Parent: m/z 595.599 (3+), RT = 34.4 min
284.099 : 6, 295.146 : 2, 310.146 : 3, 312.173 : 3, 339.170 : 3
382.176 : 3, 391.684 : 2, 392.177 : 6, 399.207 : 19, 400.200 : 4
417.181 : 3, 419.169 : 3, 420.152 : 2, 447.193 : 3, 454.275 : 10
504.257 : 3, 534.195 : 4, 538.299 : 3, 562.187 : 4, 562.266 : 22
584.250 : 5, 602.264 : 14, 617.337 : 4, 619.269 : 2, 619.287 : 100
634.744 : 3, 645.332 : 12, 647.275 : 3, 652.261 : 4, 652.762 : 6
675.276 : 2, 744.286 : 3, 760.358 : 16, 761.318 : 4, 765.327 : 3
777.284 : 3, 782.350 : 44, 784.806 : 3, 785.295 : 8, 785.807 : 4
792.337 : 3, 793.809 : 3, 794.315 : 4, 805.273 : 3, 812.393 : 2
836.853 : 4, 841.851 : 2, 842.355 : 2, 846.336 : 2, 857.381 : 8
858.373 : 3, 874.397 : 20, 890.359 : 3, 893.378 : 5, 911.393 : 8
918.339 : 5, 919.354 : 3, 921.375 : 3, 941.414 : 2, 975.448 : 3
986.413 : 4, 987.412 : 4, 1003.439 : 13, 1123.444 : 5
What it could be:
- LIS[Dehydrated]WYDNEYGYSHR: good, 85%
Elemental formula: C83H109N21O24
Share of listed intensity explained: 71%
Measured neutral mass: 1783.775 Da
Order not shown by the fragments: L1-W4, H13-R14
Annotation: 295.146 -> y2-NH3, 310.146 -> y5++, 312.173 -> y2, 382.176 -> y3-NH3, 391.684 -> y6++, 399.207 -> y3, 419.169 -> internal-S[Dehydrated]WY, 447.193 -> y7-H2O++, 534.195 -> internal-S[Dehydrated]WYD, 562.266 -> y4, 602.264 -> y5-NH3, 617.337 -> a5, 619.287 -> y5, 645.332 -> b5, 652.261 -> y10++, 760.358 -> b6, 765.327 -> y6-NH3, 782.350 -> y6, 857.381 -> b7-NH3, 874.397 -> b7, 893.378 -> y7-H2O, 911.393 -> y7, 975.448 -> a8, 986.413 -> b8-NH3, 987.412 -> b8-NH3 isotope, 1003.439 -> b8, 1123.444 -> y9-NH3

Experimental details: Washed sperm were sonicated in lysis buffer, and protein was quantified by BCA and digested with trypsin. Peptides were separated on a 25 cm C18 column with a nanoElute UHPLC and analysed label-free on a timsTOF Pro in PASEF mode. Sample conditions: organism: Macaca fascicularis; material: sperm. Enzyme used for proteolysis: trypsin. Data were collected on timsTOF Pro.